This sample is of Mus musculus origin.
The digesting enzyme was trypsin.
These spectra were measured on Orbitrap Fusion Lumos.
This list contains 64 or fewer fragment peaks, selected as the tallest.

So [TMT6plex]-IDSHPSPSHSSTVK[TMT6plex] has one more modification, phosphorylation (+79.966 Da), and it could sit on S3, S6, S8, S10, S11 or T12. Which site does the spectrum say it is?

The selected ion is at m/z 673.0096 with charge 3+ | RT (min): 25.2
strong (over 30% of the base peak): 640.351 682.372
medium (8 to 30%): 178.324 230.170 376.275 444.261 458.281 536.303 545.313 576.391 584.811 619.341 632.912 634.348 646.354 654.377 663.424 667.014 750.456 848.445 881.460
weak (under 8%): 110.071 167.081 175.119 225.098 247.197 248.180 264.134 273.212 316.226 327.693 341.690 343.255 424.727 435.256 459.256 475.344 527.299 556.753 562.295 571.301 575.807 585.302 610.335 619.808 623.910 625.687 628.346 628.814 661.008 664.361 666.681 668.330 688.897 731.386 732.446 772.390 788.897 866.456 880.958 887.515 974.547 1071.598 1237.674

S6 fits y(8)++ at 536.303, y(7) at 974.547 and y(8) at 1071.598; the alternative, S8, fails to. Placement on S6 fits b(4)++ at 341.690, b(3) at 545.313 and b(4) at 682.372; placement on S3 does not. The observation of y(6)++ at 444.261, y(8)++ at 536.303 and y(5) at 750.456 is consistent with S6 and inconsistent with S10. Site = S6; peptide = [TMT6plex]-IDSHPS[Phospho]PSHSSTVK[TMT6plex].

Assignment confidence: almost certain, 99%
Annotated peaks: prec-H3PO4+++ (640.351), b(4) (682.372), y(5) (750.456), y(4) (663.424), cleaved tag (230.170), a(4) (654.377), y(1) (376.275), b(6)-H3PO4 (848.445), b(2) (458.281), y(10)-H3PO4++ (619.341), y(8)++ (536.303), y(3) (576.391), b(3) (545.313), y(6)++ (444.261), b(6)-H3PO4++ (424.727), immonium H (110.071), y(2) (475.344), y(6) (887.515), b(9)-H3PO4++ (585.302), b(10)-H3PO4++ (628.814), b(4)-H2O (664.361), y(7) (974.547), b(3)-H2O (527.299), b(4)++ (341.690), b(8)-H2O++ (556.753), y(8) (1071.598), int. SH (225.098), y(6)-H2O++ (435.256), y(10)-H3PO4 (1237.674), b(1) (343.255), y(9)++ (619.808), y(12)-H3PO4++ (731.386), y(10)++ (668.330), y(13)-H3PO4++ (788.897), b(13)-H3PO4++ (772.390), y(5)-H2O (732.446)